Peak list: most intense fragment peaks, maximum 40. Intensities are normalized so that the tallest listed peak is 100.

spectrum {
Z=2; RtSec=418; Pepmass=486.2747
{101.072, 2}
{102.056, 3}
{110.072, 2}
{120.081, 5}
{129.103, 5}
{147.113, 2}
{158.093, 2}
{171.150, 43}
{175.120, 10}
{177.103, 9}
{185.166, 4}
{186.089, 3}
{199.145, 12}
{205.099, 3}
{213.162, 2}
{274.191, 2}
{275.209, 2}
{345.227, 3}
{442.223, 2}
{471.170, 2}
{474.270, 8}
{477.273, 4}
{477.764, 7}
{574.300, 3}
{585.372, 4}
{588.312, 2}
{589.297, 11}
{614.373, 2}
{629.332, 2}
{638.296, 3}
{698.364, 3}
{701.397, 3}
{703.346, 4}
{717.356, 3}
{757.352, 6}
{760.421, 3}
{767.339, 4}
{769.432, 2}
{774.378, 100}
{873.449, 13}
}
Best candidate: NRIEGQVR
Estimated confidence: likely, 70%
Peak annotations:
101.072,Q immonium
102.056,E immonium
158.093,y1-NH3
175.120,y1
274.191,y2
477.273,precursor-H2O 2+
477.764,precursor-NH3 2+
588.312,y5
698.364,b6
701.397,y6

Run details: The sample analysed here came from Acididesulfobacillus acetoxydans. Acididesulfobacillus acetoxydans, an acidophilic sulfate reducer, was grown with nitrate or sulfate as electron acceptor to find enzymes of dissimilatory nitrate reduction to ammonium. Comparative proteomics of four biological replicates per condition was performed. Experimental condition: strain: DSM 29876; material: cells; medium: anoxic basal medium with glycerol and yeast extract; time: mid-exponential phase; treatment: nitrate as electron acceptor (20 mM nitrate). Protease used: trypsin. Setup: Orbitrap Exploris 480, HCD.